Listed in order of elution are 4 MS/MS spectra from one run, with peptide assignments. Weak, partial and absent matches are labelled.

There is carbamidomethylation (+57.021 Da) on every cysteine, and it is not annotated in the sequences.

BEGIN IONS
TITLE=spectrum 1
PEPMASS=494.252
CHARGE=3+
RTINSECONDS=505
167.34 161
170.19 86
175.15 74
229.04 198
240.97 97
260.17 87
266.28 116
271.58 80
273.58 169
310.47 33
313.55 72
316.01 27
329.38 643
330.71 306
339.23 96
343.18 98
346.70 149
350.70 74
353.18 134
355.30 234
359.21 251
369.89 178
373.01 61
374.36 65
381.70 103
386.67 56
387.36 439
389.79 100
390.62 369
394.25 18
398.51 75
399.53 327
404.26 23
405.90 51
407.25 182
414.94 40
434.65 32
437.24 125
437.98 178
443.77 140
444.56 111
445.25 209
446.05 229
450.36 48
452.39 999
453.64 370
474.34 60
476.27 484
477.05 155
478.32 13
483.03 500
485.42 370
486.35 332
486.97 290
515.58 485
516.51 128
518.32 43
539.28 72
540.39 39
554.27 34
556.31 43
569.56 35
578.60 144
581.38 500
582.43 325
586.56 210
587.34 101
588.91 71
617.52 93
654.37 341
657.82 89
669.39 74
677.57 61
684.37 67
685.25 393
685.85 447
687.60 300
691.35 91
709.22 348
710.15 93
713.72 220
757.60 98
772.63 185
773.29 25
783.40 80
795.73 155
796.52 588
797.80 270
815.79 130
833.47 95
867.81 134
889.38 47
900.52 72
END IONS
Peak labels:
175.15 y1+
343.18 b6++ or a3+
355.30 y5++
452.39 y3+
515.58 b9++
581.38 y4+
586.56 b5+
691.35 y5-H2O+
709.22 y5+
710.15 y5+ isotope
772.63 b7+
796.52 y6+
900.52 b8+
Assignment: KELTNVSQEYNR [75%]

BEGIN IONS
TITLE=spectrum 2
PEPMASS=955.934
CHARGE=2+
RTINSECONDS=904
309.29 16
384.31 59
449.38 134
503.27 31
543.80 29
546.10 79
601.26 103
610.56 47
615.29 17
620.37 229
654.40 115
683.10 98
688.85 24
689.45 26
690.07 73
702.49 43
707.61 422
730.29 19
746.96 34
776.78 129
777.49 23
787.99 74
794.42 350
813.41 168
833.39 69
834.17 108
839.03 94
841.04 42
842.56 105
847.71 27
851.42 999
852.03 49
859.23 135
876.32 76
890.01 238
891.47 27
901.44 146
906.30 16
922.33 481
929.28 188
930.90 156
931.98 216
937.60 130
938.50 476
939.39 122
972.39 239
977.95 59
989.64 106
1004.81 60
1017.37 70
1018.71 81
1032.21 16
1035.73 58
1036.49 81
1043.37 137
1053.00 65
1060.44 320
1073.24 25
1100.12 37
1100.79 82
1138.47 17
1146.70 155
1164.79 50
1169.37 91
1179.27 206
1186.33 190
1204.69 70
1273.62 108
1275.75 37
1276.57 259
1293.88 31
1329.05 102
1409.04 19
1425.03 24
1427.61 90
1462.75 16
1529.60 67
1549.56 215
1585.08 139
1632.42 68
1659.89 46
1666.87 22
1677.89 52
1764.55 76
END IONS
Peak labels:
309.29 b3-H2O+
449.38 y4+
601.26 b5-NH3+
620.37 y6+
689.45 y7-H2O+
707.61 y7+
730.29 b6-NH3+
777.49 y8-NH3+
794.42 y8+
842.56 y16++
851.42 y9+
859.23 b7-NH3+
876.32 b7+
922.33 y10+
972.39 b8-NH3+
989.64 b8+
1035.73 y11+
1043.37 b9-NH3+
1060.44 b9+
1146.70 y12-H2O+
1164.79 y12+
1204.69 b11+
1273.62 b12-H2O+
1275.75 y13-H2O+
1276.57 y13-NH3+
1462.75 b14+
1549.56 b15+
1659.89 b16-H2O+
1666.87 y16-NH3+
1677.89 b16+
Assignment: LNVCMEELAGSSGNSQSK [99%]

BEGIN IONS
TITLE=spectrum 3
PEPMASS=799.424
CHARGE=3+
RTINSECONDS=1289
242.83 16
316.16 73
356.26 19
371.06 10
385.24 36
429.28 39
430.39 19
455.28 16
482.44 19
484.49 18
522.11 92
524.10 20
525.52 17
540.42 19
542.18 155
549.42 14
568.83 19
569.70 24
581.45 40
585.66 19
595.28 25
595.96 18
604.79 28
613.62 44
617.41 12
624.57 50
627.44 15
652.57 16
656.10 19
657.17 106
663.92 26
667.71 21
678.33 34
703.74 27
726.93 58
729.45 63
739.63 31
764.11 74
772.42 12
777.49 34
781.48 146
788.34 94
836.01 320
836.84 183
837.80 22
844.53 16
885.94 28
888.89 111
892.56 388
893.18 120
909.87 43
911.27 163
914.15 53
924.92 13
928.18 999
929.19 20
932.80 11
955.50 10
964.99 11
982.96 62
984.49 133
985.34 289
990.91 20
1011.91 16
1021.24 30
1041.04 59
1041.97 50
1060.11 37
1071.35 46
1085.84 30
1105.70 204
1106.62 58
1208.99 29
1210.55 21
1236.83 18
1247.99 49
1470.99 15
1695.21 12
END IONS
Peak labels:
316.16 b3+
385.24 y3-H2O+
429.28 b4+
542.18 b5+
657.17 y18+++
836.01 y15++
892.56 y16++
928.18 y17++
984.49 y18++
1041.04 y19++
1105.70 y20++
Assignment: SVEIIALPVDLASEDPSEKIDR [90%]

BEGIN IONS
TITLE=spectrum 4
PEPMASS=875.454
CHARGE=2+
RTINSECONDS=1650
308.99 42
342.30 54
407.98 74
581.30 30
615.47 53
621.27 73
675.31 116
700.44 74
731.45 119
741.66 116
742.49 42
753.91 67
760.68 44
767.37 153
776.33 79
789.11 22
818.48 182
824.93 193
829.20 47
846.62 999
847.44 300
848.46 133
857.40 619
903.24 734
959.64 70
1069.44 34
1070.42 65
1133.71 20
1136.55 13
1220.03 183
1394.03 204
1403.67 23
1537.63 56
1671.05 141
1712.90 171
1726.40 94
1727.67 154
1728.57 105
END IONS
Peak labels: nothing assigned
Assignment: no confident match

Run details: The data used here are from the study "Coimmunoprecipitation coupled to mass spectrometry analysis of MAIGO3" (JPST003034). Taxonomy: Arabidopsis thaliana. Coimmunoprecipitation of GFP-MAIGO3 from Arabidopsis, followed by LC-MS/MS on an LTQ Orbitrap. Cleavage enzyme: trypsin. Fragment spectra were generated by CID and measured on LTQ Orbitrap. MS2 resolution: low (0.5 m/z tolerance).